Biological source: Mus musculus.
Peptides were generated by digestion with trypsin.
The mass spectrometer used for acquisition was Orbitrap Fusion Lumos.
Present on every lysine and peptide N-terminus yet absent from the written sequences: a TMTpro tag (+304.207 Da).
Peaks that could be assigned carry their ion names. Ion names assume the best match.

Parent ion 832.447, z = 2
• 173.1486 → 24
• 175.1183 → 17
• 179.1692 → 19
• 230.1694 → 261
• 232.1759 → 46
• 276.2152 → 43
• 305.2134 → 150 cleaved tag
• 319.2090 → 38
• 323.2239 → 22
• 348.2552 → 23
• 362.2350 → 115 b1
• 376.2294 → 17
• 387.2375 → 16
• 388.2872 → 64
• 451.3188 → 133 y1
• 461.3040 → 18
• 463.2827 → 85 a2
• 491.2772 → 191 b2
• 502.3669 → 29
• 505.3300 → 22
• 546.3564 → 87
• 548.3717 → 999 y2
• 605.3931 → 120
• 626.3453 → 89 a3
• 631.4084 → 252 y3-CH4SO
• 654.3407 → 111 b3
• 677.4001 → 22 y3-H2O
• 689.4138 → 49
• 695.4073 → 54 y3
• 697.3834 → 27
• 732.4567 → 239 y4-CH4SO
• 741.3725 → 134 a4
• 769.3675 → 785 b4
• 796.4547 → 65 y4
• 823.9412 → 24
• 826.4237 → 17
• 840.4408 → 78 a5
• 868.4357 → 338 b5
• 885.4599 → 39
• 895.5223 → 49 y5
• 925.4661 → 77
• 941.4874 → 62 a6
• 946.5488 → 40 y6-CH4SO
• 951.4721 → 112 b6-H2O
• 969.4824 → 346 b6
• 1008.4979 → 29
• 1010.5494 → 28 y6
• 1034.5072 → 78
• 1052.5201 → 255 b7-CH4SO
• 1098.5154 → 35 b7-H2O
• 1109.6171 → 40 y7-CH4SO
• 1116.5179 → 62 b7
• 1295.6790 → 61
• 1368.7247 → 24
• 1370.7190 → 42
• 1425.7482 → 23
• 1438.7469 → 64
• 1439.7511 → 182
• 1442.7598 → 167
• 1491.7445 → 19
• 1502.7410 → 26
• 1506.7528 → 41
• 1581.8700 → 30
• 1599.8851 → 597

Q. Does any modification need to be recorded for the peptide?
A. Yes, the peptide carries oxidation on M7.

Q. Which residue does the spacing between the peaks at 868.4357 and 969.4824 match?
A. The gap comes to 101.0467. The residue that fits is threonine (T), residue mass 101.0477.

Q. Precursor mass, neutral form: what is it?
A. That works out to 1662.879 Da: (m/z − 1.00728) × 2.

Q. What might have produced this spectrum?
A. GEYDVTM(ox)PK (99%)

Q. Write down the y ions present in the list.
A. y1, y2, y3, y4, y5 and y6.

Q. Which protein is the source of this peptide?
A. AHNAK nucleoprotein (Ahnak, E9Q616), residues 961 to 969.